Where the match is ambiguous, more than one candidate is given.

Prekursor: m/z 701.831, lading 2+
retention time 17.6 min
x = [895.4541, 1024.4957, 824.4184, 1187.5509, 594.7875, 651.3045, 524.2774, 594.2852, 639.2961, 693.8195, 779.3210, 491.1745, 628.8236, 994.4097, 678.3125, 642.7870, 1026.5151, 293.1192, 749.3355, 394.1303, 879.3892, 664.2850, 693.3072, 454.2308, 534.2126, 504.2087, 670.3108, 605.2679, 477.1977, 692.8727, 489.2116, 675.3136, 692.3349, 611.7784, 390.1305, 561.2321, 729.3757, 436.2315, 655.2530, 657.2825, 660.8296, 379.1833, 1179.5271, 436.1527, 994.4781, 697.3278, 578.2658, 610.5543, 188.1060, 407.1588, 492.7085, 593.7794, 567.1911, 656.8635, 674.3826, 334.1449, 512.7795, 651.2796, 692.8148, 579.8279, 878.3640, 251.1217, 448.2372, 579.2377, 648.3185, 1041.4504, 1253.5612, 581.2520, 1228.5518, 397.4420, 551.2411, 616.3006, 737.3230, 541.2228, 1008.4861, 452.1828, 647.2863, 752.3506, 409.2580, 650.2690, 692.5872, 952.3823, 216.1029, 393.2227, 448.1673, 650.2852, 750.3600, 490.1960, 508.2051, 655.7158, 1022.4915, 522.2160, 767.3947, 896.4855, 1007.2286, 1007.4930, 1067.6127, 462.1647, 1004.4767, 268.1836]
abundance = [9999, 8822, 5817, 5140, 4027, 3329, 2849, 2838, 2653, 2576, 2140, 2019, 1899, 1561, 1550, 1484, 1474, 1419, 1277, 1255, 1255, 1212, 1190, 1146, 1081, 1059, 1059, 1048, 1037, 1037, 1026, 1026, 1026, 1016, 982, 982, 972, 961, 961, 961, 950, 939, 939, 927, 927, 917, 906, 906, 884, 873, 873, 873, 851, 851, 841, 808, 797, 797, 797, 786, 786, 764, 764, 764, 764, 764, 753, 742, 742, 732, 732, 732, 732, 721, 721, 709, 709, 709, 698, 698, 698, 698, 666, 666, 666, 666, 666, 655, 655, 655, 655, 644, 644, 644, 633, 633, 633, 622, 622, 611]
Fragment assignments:
y4	524.2774
y5	639.2961
y6	767.3947
y7	824.4184
y8	895.4541
y8^2	448.2372
y9	1024.4957
y10	1187.5509
y10^2	594.2852
y11^2	651.3045
b4	508.2051
b5	579.2377
b8	879.3892
b9	994.4097
y6-NH3	750.3600
y11-NH3^2	642.7870
b4-H2O	490.1960
b4-NH3	491.1745
b5-H2O	561.2321
a2	188.1060
precursor-H2O^2	692.8148
precursor-NH3^2	693.3072
internal-NYE	407.1588
y10^2 M+1	594.7875
Proposed sequence: TNYEAGKDDYVK
Assignment confidence: 99%
Other possibilities: none
Modified residues: none | Explained intensity: 47% | Observed mass: 1401.647 Da | Cleavage: one end was not made by the enzyme | Order taken from the database: Y10-K12

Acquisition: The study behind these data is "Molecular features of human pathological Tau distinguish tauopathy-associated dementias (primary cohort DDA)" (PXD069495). The sample is from Homo sapiens. Conditions of this sample: material: cerebral cortex; clinical group: Alzheimer disease; extract: sarkosyl-insoluble fraction. The digesting enzyme was trypsin. Spectrometer: timsTOF Pro.